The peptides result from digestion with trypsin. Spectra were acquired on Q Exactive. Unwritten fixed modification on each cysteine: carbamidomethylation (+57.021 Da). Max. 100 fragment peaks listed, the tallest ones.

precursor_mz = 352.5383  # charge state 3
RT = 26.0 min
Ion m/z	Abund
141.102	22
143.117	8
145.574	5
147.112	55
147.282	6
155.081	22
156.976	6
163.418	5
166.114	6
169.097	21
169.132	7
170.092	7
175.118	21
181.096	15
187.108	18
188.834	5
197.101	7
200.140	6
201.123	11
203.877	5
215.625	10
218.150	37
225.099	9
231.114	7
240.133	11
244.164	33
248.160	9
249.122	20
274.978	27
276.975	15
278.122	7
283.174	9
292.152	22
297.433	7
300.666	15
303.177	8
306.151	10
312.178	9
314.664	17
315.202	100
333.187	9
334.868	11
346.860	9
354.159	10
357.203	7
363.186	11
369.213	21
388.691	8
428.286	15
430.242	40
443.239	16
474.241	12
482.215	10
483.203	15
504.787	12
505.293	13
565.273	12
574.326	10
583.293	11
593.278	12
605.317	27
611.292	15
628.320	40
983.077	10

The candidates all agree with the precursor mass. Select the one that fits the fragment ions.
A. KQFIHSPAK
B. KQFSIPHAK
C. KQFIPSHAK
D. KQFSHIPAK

KQFSHIPAK, candidate D. Matches among the b and y ions: 3 for A, 3 for B, 2 for C and 7 for D.

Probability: 99%
Annotation: 147.112 y1, 200.140 y2-H2O, 201.123 y2-NH3, 218.150 y2, 240.133 b2-NH3, 283.174 y5++, 306.151 b5-NH3++, 314.664 b5++, 315.202 y3, 346.860 precursor-NH3+++, 428.286 y4, 611.292 b5-NH3, 628.320 b5